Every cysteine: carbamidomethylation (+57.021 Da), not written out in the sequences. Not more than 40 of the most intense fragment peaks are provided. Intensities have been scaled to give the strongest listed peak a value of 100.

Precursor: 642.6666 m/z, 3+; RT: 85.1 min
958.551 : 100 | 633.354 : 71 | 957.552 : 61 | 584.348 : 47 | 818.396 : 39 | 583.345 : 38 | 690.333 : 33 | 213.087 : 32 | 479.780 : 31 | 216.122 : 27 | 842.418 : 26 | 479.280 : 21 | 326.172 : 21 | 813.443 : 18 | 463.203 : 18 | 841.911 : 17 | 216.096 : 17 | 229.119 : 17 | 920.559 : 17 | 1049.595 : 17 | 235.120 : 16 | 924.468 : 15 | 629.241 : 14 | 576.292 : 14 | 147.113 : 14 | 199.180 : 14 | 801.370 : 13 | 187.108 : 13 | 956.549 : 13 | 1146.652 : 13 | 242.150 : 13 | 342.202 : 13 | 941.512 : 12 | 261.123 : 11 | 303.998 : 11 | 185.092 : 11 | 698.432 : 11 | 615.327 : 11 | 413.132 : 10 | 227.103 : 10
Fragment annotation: 463.203 y4+, 576.292 y5+, 690.333 y6+, 801.370 y7-NH3+, 818.396 y7+, 924.468 b10+
Proposed sequence: NPAILEASAGAIQNLCAGR
ID confidence: high
Lower-ranked matches: none close
Chemical formula: C80H136N26O27S
Theoretical neutral mass: 1924.9789 Da
Mass error: -0.5 ppm
Matched intensity: 14%
Cleavages seen: 5 of 18
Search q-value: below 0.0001
Source protein: Catenin delta 1 (CTNND1, A0ABI0NUK1)
Residues: 671-689
Taxon: Bos taurus
Residues whose order the peaks leave open: N1-G10, A11-I12, C16-R19

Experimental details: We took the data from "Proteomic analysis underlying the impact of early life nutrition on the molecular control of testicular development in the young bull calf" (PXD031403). Sample source (organism): Bos taurus. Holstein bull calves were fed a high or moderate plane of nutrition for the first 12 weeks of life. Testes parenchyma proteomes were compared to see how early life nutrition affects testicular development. Sample conditions: material: testes parenchyma. Digested with trypsin. The instrument in this experiment was Q Exactive; ions were fragmented by HCD.